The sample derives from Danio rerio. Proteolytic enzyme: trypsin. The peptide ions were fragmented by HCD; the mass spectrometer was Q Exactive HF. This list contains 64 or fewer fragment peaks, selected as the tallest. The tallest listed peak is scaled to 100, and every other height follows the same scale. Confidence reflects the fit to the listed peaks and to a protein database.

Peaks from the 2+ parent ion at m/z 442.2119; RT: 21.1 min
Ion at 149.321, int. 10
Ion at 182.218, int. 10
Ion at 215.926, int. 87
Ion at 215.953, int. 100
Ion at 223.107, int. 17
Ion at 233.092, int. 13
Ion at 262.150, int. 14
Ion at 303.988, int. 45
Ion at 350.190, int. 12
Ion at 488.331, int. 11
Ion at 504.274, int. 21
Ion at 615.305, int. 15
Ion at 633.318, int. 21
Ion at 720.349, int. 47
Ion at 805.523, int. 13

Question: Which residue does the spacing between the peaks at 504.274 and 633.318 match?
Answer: The separation is 129.044, consistent with glutamate (E) at residue mass 129.043.

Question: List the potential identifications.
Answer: YSELESR (prob. 0.99)

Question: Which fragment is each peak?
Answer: y2+ 262.150, y4+ 504.274, y5+ 633.318, y6+ 720.349, y5-H2O+ 615.305, b2-H2O+ 233.092, a2+ 223.107

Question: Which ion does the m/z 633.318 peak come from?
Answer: The identity of the m/z 633.318 peak is y5+: the last 5 residues (ELESR), charge 1+.

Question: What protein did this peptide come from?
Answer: Small ribosomal subunit protein mS23 (mrps23, E9QDB6), residues 105 to 111.

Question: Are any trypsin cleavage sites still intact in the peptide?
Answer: Zero missed sites.